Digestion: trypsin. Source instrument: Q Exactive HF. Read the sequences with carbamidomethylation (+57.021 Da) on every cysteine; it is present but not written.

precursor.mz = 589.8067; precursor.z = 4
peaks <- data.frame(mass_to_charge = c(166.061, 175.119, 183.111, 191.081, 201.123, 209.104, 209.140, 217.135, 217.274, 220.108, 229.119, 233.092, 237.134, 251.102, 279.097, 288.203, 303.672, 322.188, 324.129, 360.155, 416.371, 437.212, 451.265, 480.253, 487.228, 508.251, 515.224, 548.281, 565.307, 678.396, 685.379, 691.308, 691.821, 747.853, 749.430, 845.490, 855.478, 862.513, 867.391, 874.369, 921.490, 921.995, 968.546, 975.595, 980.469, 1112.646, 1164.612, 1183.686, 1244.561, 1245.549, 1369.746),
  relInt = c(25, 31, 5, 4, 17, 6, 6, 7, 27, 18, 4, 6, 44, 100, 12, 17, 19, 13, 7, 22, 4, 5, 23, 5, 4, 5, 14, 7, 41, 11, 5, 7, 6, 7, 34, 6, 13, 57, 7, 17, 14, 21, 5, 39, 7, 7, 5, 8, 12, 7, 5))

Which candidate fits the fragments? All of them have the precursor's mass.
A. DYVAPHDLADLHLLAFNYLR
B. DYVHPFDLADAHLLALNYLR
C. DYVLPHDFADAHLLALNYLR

B.

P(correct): 99%
Marked peaks: [(175.119, "y1"), (201.123, "int(DL-CO)"), (209.104, "int(AH)"), (209.140, "int(VH-CO)"), (229.119, "int(DL)"), (237.134, "int(VH)"), (251.102, "a2"), (279.097, "b2"), (288.203, "y2"), (322.188, "int(AHL)"), (324.129, "int(DAH)"), (360.155, "b3-H2O"), (437.212, "int(DAHL)"), (451.265, "y3"), (487.228, "a4"), (515.224, "b4"), (548.281, "y4-NH3"), (565.307, "y4"), (678.396, "y5"), (685.379, "y12^2"), (691.308, "b12^2"), (747.853, "b13^2"), (749.430, "y6"), (845.490, "y7-NH3"), (862.513, "y7"), (874.369, "b7"), (921.490, "y16^2"), (921.995, "y16^2 iso1"), (975.595, "y8"), (1112.646, "y9"), (1183.686, "y10"), (1244.561, "b11"), (1369.746, "y12")]